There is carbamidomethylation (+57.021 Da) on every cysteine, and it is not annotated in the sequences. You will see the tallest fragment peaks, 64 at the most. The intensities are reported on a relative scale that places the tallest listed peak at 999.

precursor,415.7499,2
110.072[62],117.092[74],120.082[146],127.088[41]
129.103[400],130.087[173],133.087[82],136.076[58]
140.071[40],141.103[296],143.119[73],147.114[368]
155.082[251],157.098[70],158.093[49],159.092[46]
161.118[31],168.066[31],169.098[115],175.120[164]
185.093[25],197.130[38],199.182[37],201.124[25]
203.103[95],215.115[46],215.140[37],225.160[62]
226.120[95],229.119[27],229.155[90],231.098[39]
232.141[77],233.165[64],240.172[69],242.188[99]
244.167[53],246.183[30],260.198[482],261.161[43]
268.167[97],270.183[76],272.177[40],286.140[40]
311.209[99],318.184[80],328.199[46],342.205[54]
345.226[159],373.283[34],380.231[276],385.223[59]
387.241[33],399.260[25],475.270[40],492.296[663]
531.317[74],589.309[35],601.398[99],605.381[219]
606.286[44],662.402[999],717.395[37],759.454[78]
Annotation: 120.082 F immonium, 127.088 int PG-CO, 141.103 a2, 155.082 int PG, 158.093 y1-NH3, 169.098 b2, 175.120 y1, 215.115 y2-NH3, 226.120 b3, 232.141 y2, 233.165 int IF-CO, 261.161 int IF, 268.167 int PGI, 318.184 int GIF, 328.199 y3-NH3, 345.226 y3, 380.231 y7 2+, 475.270 y4-NH3, 492.296 y4, 605.381 y5, 662.402 y6, 759.454 y7
Proposed peptide: APGIFLGR
Chance of being right: 99%
Formula: C39H63N11O9 | Calculated monoisotopic mass: 829.4810 Da | Error: +5.1 ppm | Backbone bonds with an ion: 7 of 7 | Taxon: Homo sapiens

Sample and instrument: The material is from Homo sapiens. Protein cleavage by trypsin. The peptide ions were fragmented by HCD.